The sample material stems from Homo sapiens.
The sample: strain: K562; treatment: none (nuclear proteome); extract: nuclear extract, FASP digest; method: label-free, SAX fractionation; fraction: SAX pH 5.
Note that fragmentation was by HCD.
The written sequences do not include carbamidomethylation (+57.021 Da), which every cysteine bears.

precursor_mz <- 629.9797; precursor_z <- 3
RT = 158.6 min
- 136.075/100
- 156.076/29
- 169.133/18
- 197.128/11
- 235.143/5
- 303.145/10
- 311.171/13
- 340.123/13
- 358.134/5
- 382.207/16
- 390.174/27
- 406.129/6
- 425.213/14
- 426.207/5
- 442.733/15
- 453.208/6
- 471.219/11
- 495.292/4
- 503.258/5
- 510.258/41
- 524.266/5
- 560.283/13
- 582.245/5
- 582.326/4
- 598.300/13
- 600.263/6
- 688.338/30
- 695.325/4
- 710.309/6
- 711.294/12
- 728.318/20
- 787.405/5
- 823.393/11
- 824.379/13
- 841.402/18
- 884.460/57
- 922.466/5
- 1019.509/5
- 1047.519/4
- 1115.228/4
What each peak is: 136.075 imm. Y, 884.460 y8, 688.338 y6, 156.076 y1, 390.174 y3, 728.318 b6, 169.133 internal PV-CO, 841.402 b7, 382.207 internal PVNA, 442.733 y8^2, 340.123 b3-H2O, 311.171 internal PVN, 824.379 b7-NH3, 711.294 b6-NH3, 197.128 internal PV, 471.219 b4, 823.393 b7-H2O, 303.145 y2, 453.208 b4-H2O, 600.263 b5, 710.309 b6-H2O, 787.405 y7, 358.134 b3, 524.266 y9^2, 582.245 b5-H2O, 503.258 y4, 582.326 internal PVNAIS, 1047.519 y9, 495.292 internal PVNAI
Putative peptide: ENNIEQIYPVNAISFH [99%]
PTMs: none
Molecular formula: C85H126N22O27
Calculated mass: 1886.9163 Da
Mass error: +0.5 ppm
Share of listed intensity explained: 81%
Organism: Homo sapiens
Observed mass: 1886.917 Da
Residues the ladder does not order: E1-N3, N11-A12